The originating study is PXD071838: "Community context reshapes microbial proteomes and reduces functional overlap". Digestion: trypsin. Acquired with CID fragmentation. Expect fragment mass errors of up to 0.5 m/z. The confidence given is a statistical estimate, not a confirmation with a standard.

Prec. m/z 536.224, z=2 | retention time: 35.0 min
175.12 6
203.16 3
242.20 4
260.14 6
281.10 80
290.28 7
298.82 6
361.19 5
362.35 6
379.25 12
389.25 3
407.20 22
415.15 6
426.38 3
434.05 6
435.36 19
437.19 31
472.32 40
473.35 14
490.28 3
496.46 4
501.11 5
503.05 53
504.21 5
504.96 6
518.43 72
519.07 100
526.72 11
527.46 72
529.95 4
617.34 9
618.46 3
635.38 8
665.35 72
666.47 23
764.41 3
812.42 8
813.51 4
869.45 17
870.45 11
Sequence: DSGFEVM(ox)DR (confident)
Mods: oxidation on M7 | Chemical formula: C43H66N12O18S | Share of listed intensity explained: 44% | Backbone bonds with an ion: 5 of 8 | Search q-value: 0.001 | Source protein: Isoleucine--tRNA ligase (ileS, A0A1M6B3W7) | Organism: Butyrivibrio fibrisolvens
Explained peaks: 290.28 -> y2; 437.19 -> y3; 665.35 -> y5; 812.42 -> y6; 869.45 -> y7; 435.36 -> y7++; 203.16 -> b2; 260.14 -> b3; 407.20 -> b4; 635.38 -> b6; 242.20 -> b3-H2O; 389.25 -> b4-H2O; 617.34 -> b6-H2O; 764.41 -> b7-H2O; 379.25 -> a4; 527.46 -> precursor-H2O++; 618.46 -> b6-H2O isotope; 666.47 -> y5 isotope; 813.51 -> y6 isotope; 870.45 -> y7 isotope